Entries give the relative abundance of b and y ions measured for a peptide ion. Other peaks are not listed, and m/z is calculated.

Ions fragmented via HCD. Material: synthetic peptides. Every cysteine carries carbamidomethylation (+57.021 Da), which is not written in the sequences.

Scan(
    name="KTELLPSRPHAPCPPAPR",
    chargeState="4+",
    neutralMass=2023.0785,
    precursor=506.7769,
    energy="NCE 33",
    moz=[175.119,220.634,230.150,269.161,272.172,343.209,349.176,359.193,387.224,397.703,410.903,433.221,440.262,443.254,472.277,480.582,496.598,518.277,537.314,580.333,585.361,615.851,628.327,632.668,664.378,671.844,697.345,720.370,744.393,776.912,794.398,833.454],
    abundance=[21.00,4.00,3.00,38.99,7.00,6.00,2.00,2.00,4.00,12.00,6.00,2.00,64.99,5.00,6.00,4.00,9.00,3.00,100.00,17.00,7.00,34.01,3.00,3.00,2.00,2.00,8.00,29.00,7.00,6.00,7.00,4.00],
    ann=["y1","y4++","b2","y5++","y2","y3","y6++","b3","b10+++","y7++","b11+++","y8++","y4","b12+++","b4","y13+++","b13+++","y14+++","y5","b10++","b5","b11++","y11++","y17+++","b12++","y12++","y6","y13++","b13++","y14++","y7","y15++"]
)

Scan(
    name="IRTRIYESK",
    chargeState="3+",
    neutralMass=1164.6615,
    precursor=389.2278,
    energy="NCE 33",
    moz=[147.113,186.124,234.145,264.174,270.192,320.716,363.187,402.248,466.769,526.251],
    abundance=[68.02,4.00,29.00,37.01,7.00,12.00,7.00,43.99,100.00,6.00],
    ann=["y1","b3++","y2","b4++","b2","b5++","y3","b6++","b7++","y4"]
)

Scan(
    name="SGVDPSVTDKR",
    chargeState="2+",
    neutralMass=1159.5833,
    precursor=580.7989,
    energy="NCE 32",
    moz=[145.061,175.119,244.129,303.214,353.198,359.156,401.725,418.241,456.209,459.238,508.772,519.289,537.283,543.241,618.357,642.309,705.389,802.442,858.384,917.469,1016.537],
    abundance=[8.00,6.00,18.99,37.01,2.00,28.00,66.02,2.00,1.00,22.00,4.00,11.00,4.00,1.00,7.00,2.00,16.00,100.00,2.00,25.00,1.00],
    ann=["b2","y1","b3","y2","y6++","b4","y7++","y3","b5","y8++","y9++","y4","y10++","b6","y5","b7","y6","y7","b9","y8","y9"]
)